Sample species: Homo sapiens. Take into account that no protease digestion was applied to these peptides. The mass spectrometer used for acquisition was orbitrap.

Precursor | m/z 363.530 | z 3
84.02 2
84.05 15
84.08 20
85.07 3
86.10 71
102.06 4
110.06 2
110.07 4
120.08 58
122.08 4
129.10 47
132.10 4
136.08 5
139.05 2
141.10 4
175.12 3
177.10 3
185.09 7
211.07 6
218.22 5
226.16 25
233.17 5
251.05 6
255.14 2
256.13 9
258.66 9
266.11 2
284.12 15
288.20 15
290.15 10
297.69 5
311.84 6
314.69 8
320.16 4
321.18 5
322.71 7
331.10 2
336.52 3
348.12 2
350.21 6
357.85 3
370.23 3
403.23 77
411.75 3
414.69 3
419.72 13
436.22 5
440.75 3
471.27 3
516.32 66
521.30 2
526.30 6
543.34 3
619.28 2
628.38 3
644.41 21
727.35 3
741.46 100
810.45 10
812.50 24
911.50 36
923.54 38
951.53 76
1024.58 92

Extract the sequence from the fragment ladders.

The neutral mass of the precursor (m/z 363.530, 3+) is 1087.568 Da.

y fragments, read from the C-terminus, starting with one water and one proton (19.018):
y1 132.10: +113.08 = L/I
y2 288.20: +156.10 = R
y3 403.23: +115.03 = D
y4 516.32: +113.09 = L/I
y5 644.41: +128.09 = K
y6 741.46: +97.05 = P
y7 812.50: +71.04 = A
What remains between the final y ion and the whole peptide (MH+)? 276.08 = a gap consistent with E + M(+15.99)

Putting the steps together: {276.08}APKLDRL. This is not a full sequence. L is written for L/I.

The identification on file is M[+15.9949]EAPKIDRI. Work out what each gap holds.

276.08 = M[+15.9949]E (calculated 276.078)
Total: 1087.570 Da calculated, 1087.568 Da from the precursor.

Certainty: very strong, 99%
Fragment annotation:
y1 132.10
y2 288.20
y3 403.23
y4 516.32
y4^2 258.66
y5 644.41
y5^2 322.71
y6 741.46
y7 812.50
y8^2 471.27
b3 348.12
y8-18 923.54
b3-64 284.12
prec-17^3 357.85
internal PK 226.16
imm. E-18 84.05
imm. K-17 84.08
imm. L/I 86.10
imm. E 102.06